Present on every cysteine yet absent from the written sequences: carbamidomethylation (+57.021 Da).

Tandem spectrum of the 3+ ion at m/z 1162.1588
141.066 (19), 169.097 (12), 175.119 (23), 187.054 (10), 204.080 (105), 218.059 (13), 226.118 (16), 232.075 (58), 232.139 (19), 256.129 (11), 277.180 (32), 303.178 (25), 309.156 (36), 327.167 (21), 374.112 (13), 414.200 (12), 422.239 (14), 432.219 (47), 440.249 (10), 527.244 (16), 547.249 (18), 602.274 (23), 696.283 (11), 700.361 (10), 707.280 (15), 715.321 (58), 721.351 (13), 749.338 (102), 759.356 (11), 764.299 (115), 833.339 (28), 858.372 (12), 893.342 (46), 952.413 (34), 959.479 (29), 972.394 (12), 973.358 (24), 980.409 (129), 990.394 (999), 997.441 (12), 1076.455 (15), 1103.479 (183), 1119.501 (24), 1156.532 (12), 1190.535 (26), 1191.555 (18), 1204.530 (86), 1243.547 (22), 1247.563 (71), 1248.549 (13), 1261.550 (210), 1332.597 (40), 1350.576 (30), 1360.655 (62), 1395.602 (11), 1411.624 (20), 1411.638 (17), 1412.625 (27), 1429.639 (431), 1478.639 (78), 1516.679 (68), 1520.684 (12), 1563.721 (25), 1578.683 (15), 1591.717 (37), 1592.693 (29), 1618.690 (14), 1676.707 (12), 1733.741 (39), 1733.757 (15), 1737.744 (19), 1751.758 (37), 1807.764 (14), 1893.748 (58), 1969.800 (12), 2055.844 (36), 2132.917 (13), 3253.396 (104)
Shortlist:
1. CAPGYFHFPLCQLCGCSPAGTLPEGCDEAGR, probability 0.99
PTMs: only the fixed ones
Elemental formula: C147H218N42O47S5
Calculated monoisotopic mass: 3483.4563 Da
Precursor error: -0.5 ppm
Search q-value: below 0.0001
Protein: Laminin subunit alpha-5 (LAMA5, O15230)
Location: 574-604
Organism: Homo sapiens
Neutral mass: 3483.455 Da
Assigned peaks: int AP at 169.097; y1 at 175.119; a2 at 204.080; int CG at 218.059; int APG at 226.118; b2 at 232.075; y2 at 232.139; int SPA at 256.129; y3 at 303.178; int PAGT at 327.167; y4 at 432.219; int PAGTL at 440.249; y5 at 547.249; int PGYFH at 602.274; b6 at 696.283; y6 at 707.280; y14^2 at 715.321; int PGYFHF at 749.338; y7 at 764.299; b7 at 833.339; y17-18^2 at 858.372; y8 at 893.342; a8 at 952.413; y9-18 at 972.394; y9-17 at 973.358; b8 at 980.409; y9 at 990.394; y10 at 1103.479; b10 at 1190.535; y11 at 1204.530; y12-18 at 1243.547; y12 at 1261.550; y13 at 1332.597; b11 at 1350.576; y14-18 at 1411.624; y14-17 at 1412.625; y14 at 1429.639; b12 at 1478.639; y15 at 1516.679; a13 at 1563.721; y28^2 at 1578.683; b13 at 1591.717; y29-17^2 at 1618.690; y16 at 1676.707; y17 at 1733.741; b14 at 1751.758; y18 at 1893.748; b17 at 2055.844; y29 at 3253.396

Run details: Taxonomy: Homo sapiens. The sample: material: laser-microdissected glomeruli (FFPE kidney biopsy); clinical group: C3 glomerulonephritis. Peptides were produced with trypsin as the protease.